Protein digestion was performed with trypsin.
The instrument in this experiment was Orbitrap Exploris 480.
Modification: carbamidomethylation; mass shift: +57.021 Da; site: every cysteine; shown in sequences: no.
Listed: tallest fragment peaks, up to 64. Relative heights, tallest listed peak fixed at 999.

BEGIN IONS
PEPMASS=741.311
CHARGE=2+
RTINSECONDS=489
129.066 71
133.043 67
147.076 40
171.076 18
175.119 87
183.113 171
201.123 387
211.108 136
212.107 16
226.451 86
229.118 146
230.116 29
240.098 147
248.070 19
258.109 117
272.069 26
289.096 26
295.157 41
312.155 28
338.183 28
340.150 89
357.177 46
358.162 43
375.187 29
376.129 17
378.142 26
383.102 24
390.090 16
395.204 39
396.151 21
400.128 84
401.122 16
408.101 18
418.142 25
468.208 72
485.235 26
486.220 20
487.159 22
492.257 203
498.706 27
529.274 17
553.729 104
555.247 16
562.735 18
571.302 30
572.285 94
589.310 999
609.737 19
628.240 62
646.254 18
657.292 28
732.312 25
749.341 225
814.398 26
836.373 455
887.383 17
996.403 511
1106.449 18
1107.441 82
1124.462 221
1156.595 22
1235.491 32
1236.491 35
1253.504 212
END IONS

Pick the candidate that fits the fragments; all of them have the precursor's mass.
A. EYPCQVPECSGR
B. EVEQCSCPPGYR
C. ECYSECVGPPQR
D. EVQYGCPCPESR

The answer is EVEQCSCPPGYR, option B.

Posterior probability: 0.99
Peaks accounted for: [(133.043, "immonium C(cam)"), (175.119, "y1"), (201.123, "a2"), (211.108, "b2-H2O"), (229.118, "b2"), (230.116, "EQ-CO internal"), (240.098, "EQ-H2O internal"), (248.070, "CS internal"), (258.109, "EQ internal"), (289.096, "QC internal"), (338.183, "y2"), (340.150, "b3-H2O"), (357.177, "VEQ internal"), (358.162, "b3"), (376.129, "QCS internal"), (390.090, "CSC-H2O internal"), (395.204, "y3"), (400.128, "EQC-H2O internal"), (408.101, "CSC internal"), (418.142, "EQC internal"), (468.208, "b4-H2O"), (486.220, "b4"), (492.257, "y4"), (498.706, "y8^2"), (553.729, "y9-H2O^2"), (562.735, "y9^2"), (572.285, "y5-NH3"), (589.310, "y5"), (628.240, "b5-H2O"), (646.254, "b5"), (732.312, "prec-H2O^2"), (749.341, "y6"), (836.373, "y7"), (996.403, "y8"), (1106.449, "y9-H2O"), (1107.441, "y9-NH3"), (1124.462, "y9"), (1235.491, "y10-H2O"), (1236.491, "y10-H2O 13C"), (1253.504, "y10")]